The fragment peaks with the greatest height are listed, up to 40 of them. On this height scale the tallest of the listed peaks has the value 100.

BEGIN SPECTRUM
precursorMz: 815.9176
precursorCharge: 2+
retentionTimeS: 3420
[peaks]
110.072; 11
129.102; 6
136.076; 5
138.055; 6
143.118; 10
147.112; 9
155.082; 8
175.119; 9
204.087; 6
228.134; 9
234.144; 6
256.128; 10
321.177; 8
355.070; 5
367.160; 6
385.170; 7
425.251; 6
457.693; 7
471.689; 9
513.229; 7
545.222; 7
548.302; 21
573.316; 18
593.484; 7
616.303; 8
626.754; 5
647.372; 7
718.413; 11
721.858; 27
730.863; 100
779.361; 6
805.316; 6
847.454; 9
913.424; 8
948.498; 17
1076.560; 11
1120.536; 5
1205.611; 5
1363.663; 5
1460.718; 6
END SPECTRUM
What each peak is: 147.112 y1, 234.144 y2, 321.177 y3, 548.302 y6, 647.372 y7, 718.413 y8, 847.454 y9, 948.498 y10, 1076.560 y11, 1363.663 y14, 1460.718 y15, 730.863 y15++, 913.424 b9, 129.102 y1-H2O, 721.858 y15-H2O++, 143.118 a2, 155.082 PG internal, 228.134 AVG internal, 256.128 PGT internal, 385.170 PGTE internal, 513.229 PGTEQ internal
Suggested sequence: AVPGTEQTEAVGGLSSK [high, 99%]
Chemical formula: C68H115N19O27
Theoretical neutral mass: 1629.8210 Da
Error: -0.2 ppm
Bonds covered: 11 of 16
From protein: Calcium-binding tyrosine phosphorylation-regulated protein (CABYR, O75952)
Order not shown by the fragments: A1-V2, G4-E6, G12-L14

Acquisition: The specimen is from Homo sapiens. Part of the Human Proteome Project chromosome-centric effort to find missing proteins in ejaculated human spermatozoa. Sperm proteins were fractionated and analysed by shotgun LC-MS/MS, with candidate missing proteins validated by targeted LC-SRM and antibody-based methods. Experimental condition: material: ejaculated spermatozoa. MS/MS fragmentation: HCD.